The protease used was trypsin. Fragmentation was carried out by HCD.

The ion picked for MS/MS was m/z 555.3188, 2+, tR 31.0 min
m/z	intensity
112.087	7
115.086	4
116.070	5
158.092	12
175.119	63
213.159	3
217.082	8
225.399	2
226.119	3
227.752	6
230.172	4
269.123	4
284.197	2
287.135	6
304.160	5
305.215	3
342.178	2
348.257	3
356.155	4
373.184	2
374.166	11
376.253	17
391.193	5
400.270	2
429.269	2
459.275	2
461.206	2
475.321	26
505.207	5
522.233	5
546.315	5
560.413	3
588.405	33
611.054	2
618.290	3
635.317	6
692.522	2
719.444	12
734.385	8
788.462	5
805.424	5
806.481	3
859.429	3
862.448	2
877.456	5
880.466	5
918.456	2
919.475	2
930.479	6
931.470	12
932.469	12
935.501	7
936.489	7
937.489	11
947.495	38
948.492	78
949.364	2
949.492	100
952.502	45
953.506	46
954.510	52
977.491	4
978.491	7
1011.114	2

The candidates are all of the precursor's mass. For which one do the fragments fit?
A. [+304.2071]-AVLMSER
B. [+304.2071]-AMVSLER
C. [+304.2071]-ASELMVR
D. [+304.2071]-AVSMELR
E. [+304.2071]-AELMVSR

A

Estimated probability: 99%
Fragment assignments:
- 112.087: immonium R-NH3
- 158.092: y1-NH3+
- 175.119: y1+
- 287.135: y2-NH3+
- 304.160: y2+
- 305.215: cleaved tag
- 348.257: a1+
- 373.184: y3-H2O+
- 374.166: y3-NH3+
- 376.253: b1+
- 391.193: y3+
- 461.206: LMSE internal
- 475.321: b2+
- 505.207: y4-NH3+
- 522.233: y4+
- 546.315: parent-H2O++
- 560.413: a3+
- 588.405: b3+
- 618.290: y5-NH3+
- 635.317: y5+
- 719.444: b4+
- 734.385: y6+
- 788.462: b5-H2O+
- 806.481: b5+